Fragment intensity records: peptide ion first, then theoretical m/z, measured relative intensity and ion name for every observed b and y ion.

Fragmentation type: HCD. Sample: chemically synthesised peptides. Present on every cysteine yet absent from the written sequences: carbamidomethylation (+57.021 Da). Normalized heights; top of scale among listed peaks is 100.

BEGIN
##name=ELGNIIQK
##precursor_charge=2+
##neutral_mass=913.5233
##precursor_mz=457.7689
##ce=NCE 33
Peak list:
147.113 : 100.0 [y1]
243.134 : 4.7 [b2]
275.171 : 26.7 [y2]
300.155 : 0.6 [b3]
388.255 : 29.4 [y3]
414.198 : 1.6 [b4]
501.340 : 14.1 [y4]
527.282 : 1.0 [b5]
615.382 : 5.9 [y5]
640.366 : 0.9 [b6]
672.404 : 39.5 [y6]
785.488 : 2.1 [y7]
END

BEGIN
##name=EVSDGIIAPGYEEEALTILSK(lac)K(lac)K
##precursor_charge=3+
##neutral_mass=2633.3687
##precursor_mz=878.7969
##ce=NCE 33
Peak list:
147.113 : 11.3 [y1]
229.118 : 9.0 [b2]
316.150 : 3.1 [b3]
347.229 : 47.1 [y2]
374.234 : 1.9 [y5++]
430.776 : 0.8 [y6++]
431.177 : 3.6 [b4]
481.300 : 0.7 [y7++]
488.199 : 10.1 [b5]
547.345 : 36.4 [y3]
601.283 : 29.1 [b6]
634.377 : 100.0 [y4]
714.367 : 20.0 [b7]
747.461 : 92.6 [y5]
785.404 : 27.4 [b8]
860.545 : 54.4 [y6]
882.457 : 1.0 [b9]
925.493 : 29.7 [y15++]
939.478 : 2.3 [b10]
961.012 : 9.6 [y16++]
961.593 : 84.3 [y7]
1074.677 : 37.7 [y8]
1102.542 : 3.8 [b11]
1145.714 : 25.1 [y9]
1231.584 : 3.4 [b12]
1274.757 : 13.4 [y10]
1360.627 : 2.1 [b13]
1403.799 : 10.6 [y11]
1489.669 : 1.9 [b14]
1532.842 : 5.4 [y12]
1560.706 : 3.7 [b15]
1695.905 : 1.7 [y13]
1752.927 : 2.4 [y14]
1849.979 : 4.8 [y15]
1921.016 : 0.5 [y16]
END

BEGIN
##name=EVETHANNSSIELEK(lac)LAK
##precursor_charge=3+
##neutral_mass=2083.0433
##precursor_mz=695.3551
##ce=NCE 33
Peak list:
147.113 : 19.9 [y1]
218.150 : 21.8 [y2]
229.118 : 12.8 [b2]
331.234 : 23.2 [y3]
448.199 : 6.3 [b8++]
491.715 : 4.1 [b9++]
531.350 : 29.2 [y4]
660.393 : 38.0 [y5]
667.305 : 8.1 [b6]
773.477 : 59.8 [y6]
781.348 : 8.6 [b7]
895.390 : 8.7 [b8]
902.519 : 100.0 [y7]
928.473 : 3.5 [y16++]
982.422 : 7.8 [b9]
1015.603 : 30.2 [y8]
1069.454 : 13.5 [b10]
1102.635 : 17.4 [y9]
1311.581 : 4.1 [b12]
1553.708 : 3.1 [b14]
END

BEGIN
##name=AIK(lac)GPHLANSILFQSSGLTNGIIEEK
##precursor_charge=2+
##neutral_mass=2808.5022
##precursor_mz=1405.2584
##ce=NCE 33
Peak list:
276.155 : 35.1 [y2]
405.198 : 34.9 [y3]
518.282 : 89.4 [y4]
676.378 : 91.8 [b6]
688.388 : 51.5 [y6]
789.462 : 100.0 [b7]
802.430 : 44.4 [y7]
903.478 : 49.1 [y8]
974.542 : 43.0 [b9]
1287.742 : 80.8 [b12]
END

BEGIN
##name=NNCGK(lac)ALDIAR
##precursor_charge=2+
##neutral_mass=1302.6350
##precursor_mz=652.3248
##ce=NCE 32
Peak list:
175.119 : 32.3 [y1]
229.093 : 9.1 [b2]
246.156 : 21.9 [y2]
294.179 : 0.8 [y5++]
359.240 : 29.4 [y3]
389.124 : 2.3 [b3]
429.756 : 3.6 [y7++]
458.267 : 0.3 [y8++]
474.267 : 38.7 [y4]
587.351 : 35.3 [y5]
658.388 : 100.0 [y6]
858.504 : 23.5 [y7]
915.526 : 65.7 [y8]
945.409 : 0.7 [b8]
1189.599 : 2.4 [y10]
END

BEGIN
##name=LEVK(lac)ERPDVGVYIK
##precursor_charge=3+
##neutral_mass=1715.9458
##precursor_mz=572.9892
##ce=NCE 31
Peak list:
147.113 : 43.1 [y1]
243.134 : 60.8 [b2]
260.197 : 19.2 [y2]
342.202 : 3.9 [b3]
414.235 : 1.0 [b6++]
423.260 : 11.5 [y3]
445.753 : 0.7 [y8++]
522.329 : 1.5 [y4]
523.803 : 4.6 [y9++]
579.350 : 4.3 [y5]
588.325 : 16.9 [y10++]
598.320 : 4.1 [b10++]
647.854 : 1.2 [b11++]
671.361 : 1.0 [b5]
678.419 : 8.2 [y6]
688.383 : 38.2 [y11++]
737.917 : 100.0 [y12++]
785.927 : 0.9 [b13++]
793.445 : 9.1 [y7]
802.438 : 42.4 [y13++]
827.462 : 1.2 [b6]
890.498 : 2.6 [y8]
1175.642 : 0.9 [y10]
1294.700 : 2.2 [b11]
1457.763 : 1.4 [b12]
END

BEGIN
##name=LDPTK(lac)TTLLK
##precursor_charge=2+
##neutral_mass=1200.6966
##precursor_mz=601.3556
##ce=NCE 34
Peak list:
147.113 : 22.3 [y1]
229.118 : 19.3 [b2]
260.197 : 8.6 [y2]
373.281 : 2.8 [y3]
438.774 : 4.4 [y7++]
474.329 : 5.5 [y4]
487.300 : 100.0 [y8++]
575.376 : 15.0 [y5]
775.492 : 19.3 [y6]
876.540 : 27.7 [y7]
973.593 : 46.0 [y8]
1088.620 : 4.4 [y9]
END

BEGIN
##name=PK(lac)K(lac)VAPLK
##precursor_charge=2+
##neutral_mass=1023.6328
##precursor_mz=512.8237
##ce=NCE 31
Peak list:
147.113 : 100.0 [y1]
260.197 : 15.8 [y2]
298.176 : 23.9 [b2]
299.184 : 8.8 [b4++]
334.703 : 11.8 [b5++]
357.250 : 25.2 [y3]
364.239 : 3.7 [y6++]
383.229 : 18.3 [b6++]
428.287 : 17.6 [y4]
464.297 : 5.7 [y7++]
498.292 : 27.4 [b3]
527.355 : 5.6 [y5]
597.361 : 12.7 [b4]
668.398 : 34.1 [b5]
727.471 : 8.5 [y6]
765.451 : 0.8 [b6]
878.535 : 13.5 [b7]
927.587 : 10.9 [y7]
END